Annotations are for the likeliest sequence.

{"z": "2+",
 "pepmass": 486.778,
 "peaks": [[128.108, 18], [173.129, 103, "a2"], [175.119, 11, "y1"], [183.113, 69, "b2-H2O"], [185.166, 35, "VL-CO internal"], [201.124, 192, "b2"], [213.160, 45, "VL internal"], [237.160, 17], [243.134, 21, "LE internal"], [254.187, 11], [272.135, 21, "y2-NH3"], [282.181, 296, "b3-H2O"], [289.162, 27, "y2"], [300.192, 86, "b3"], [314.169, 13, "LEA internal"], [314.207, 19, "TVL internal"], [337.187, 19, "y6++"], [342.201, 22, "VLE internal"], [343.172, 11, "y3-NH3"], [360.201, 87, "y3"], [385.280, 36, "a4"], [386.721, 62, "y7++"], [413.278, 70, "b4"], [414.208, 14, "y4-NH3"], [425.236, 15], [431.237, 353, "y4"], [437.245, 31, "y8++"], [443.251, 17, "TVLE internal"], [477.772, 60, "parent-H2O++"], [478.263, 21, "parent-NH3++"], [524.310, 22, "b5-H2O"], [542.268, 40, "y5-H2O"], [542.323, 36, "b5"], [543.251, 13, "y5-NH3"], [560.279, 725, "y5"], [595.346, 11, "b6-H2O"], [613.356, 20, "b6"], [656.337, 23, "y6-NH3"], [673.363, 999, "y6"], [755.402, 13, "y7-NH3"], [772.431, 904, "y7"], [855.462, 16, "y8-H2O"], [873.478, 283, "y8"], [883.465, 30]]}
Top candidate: VTVLEAANR
Certainty: 0.99
Molecular formula: C41H73N13O14
Calculated mass: 971.5400 Da
Bonds covered: 8 of 8
Protein match: Amine oxidase (IL4I1, A0A8D0TQD1)
Location: 94-102

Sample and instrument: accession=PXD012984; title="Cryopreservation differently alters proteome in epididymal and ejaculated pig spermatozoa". Organism: Sus scrofa domesticus. Experimental condition: material: spermatozoa. Enzymatic digestion was performed using trypsin. Measured on TripleTOF 5600.